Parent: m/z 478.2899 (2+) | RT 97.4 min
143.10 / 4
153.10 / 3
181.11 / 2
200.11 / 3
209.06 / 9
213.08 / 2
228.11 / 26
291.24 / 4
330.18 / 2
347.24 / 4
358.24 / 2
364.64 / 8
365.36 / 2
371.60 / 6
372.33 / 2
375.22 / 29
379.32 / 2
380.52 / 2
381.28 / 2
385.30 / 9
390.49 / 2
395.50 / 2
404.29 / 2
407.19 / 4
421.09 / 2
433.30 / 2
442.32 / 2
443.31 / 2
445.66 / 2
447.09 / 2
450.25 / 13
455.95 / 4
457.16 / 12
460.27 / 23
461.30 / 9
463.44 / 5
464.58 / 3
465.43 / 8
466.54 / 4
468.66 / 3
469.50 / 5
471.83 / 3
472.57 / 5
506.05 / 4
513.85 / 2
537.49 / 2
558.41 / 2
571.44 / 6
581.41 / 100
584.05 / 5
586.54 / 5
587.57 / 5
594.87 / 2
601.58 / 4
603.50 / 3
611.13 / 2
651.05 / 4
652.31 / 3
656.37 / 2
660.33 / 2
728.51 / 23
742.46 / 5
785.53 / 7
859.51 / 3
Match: [Carbamidomethyl]-LGFPVPIR, probability 85%
Mods: carbamidomethylation on the N-terminus
Molecular formula: C46H74N12O10
Calculated mass: 954.5651 Da
Precursor error: +0.2 ppm
Explained intensity: 52%
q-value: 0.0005
From protein: Asparagine synthetase [glutamine-hydrolyzing] 1 (asnB, P54420)
Position in protein: 545-552
Neutral mass: 954.565 Da
Peak annotations: 581.41 -> y5+ | 375.22 -> b3+ | 228.11 -> b2+ | 728.51 -> y6+ | 385.30 -> y3+ | 364.64 -> y6++ | 785.53 -> y7+ | 571.44 -> b5+ | 291.24 -> y5++ | 347.24 -> a3+ | 143.10 -> a1+ | 200.11 -> a2+

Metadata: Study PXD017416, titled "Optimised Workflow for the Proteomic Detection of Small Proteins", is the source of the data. Sample organism: Bacillus subtilis subsp. subtilis str. 168. Conditions of this sample: strain: 168 trp+; material: cells; extract: trypsin digest; method: LTQ Orbitrap Elite, CID. Cleaved with trypsin. The fragmentation method was CID. Expect fragment mass errors of up to 0.5 m/z.